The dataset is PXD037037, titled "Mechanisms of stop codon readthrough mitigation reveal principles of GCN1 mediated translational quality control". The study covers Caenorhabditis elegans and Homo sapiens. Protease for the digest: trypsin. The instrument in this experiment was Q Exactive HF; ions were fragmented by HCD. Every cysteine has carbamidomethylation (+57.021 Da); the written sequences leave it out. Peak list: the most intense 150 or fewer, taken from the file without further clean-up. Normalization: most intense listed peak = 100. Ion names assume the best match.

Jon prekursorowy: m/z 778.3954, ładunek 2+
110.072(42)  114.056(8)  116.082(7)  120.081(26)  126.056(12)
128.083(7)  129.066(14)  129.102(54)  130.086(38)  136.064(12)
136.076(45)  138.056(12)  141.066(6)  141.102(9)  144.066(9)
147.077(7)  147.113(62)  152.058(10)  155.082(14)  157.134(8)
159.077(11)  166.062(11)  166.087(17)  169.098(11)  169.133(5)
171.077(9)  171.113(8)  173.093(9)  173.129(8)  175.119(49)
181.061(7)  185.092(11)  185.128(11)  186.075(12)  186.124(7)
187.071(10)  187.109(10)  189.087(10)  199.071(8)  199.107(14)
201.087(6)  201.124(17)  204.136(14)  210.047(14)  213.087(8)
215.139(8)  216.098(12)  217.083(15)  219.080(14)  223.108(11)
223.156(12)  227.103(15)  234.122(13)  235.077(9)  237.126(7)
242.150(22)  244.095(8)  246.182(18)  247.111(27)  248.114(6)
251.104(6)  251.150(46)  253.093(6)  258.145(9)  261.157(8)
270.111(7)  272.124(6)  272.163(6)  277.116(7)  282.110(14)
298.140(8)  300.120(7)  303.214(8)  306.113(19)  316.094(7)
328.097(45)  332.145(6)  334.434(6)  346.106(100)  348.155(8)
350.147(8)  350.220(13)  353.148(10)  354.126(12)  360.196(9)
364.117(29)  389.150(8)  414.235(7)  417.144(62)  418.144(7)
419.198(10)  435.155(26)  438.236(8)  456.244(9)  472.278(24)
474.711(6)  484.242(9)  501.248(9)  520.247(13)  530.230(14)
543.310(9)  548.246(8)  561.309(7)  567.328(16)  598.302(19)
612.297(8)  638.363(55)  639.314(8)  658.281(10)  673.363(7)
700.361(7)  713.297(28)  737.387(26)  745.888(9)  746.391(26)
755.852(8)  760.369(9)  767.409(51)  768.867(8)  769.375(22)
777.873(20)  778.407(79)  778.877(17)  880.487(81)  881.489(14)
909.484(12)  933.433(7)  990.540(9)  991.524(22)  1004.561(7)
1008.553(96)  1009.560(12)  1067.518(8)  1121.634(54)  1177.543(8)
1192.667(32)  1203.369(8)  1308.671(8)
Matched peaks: y1 (147.113) | y2 (303.214) | y4 (567.328) | y5 (638.363) | y6 (767.409) | y7 (880.487) | y8 (1008.553) | y9 (1121.634) | y10 (1192.667) | b2 (217.083) | b3 (364.117) | b4 (435.155) | b5 (548.246) | y1-H2O (129.102) | y1-NH3 (130.086) | y8-H2O (990.540) | y8-NH3 (991.524) | b2-H2O (199.071) | b3-CH4SO (300.120) | b3-H2O (346.106) | b4-H2O (417.144) | b5-CH4SO (484.242) | b5-H2O (530.230) | b6-CH4SO (612.297) | b6-H2O (658.281) | a2 (189.087) | a5 (520.247) | precursor-CH4SO++ (746.391) | int(AT-H2O) (155.082) | int(AL-CO) (157.134) | int(AT) (173.093) | int(AL) (185.128) | int(EA) (201.087) | int(M[Oxidation]A) (219.080) | int(SM[Oxidation]) (235.077) | int(LQ) (242.150) | int(SM[Oxidation]A) (306.113) | int(SM[Oxidation]AL) (419.198) | Imm-Y (136.076) | b4-H2O isotope (418.144) | y7 isotope (881.489) | y8 isotope (1009.560)
Best candidate: ESM[Oxidation]ALQLEATYRK
Assignment confidence: firm, 99%
Modified residues: oxidation on M3; Formula: C66H110N18O23S; Calculated monoisotopic mass: 1554.7712 Da; Precursor mass error: +3.2 ppm; Measured neutral mass: 1554.776 Da; Residues whose order the peaks leave open: E1-S2, T10-Y11